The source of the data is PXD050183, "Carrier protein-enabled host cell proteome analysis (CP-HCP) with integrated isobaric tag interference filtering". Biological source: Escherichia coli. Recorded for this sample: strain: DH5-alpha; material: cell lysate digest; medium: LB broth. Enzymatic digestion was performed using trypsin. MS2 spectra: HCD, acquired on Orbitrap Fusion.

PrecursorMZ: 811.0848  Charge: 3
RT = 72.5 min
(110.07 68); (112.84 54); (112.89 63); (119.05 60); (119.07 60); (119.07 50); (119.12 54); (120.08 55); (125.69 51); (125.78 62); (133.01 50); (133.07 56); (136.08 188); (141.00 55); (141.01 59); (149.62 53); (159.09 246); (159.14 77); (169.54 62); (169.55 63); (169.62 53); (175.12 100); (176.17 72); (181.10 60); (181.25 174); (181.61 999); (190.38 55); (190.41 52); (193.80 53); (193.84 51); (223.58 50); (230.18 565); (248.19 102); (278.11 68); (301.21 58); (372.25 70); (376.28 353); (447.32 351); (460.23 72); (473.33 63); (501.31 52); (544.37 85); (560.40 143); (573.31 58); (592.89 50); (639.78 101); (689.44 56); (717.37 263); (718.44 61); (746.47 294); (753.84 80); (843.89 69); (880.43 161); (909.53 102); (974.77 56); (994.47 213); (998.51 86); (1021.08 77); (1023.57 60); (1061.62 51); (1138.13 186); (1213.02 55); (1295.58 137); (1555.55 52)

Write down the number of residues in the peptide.
The peptide is 17 residues long.

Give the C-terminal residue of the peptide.
That is lysine (K).

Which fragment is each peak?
{"376.28": "y1", "447.32": "y2", "560.40": "y3", "689.44": "y4", "746.47": "y5", "909.53": "y6", "1023.57": "y7", "301.21": "b1", "372.25": "b2", "717.37": "b5", "880.43": "b6", "994.47": "b7", "1295.58": "b9", "136.08": "imm Y", "159.09": "imm W"}

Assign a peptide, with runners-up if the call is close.
1. (+229.16)-AASEEYNWDLNYGEIAK(+229.16) [99%]

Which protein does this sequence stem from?
6-phosphogluconate dehydrogenase, decarboxylating (gnd, P00350), residues 342 to 358.

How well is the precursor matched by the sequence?
Theoretical m/z 811.0776; mass error +8.9 ppm.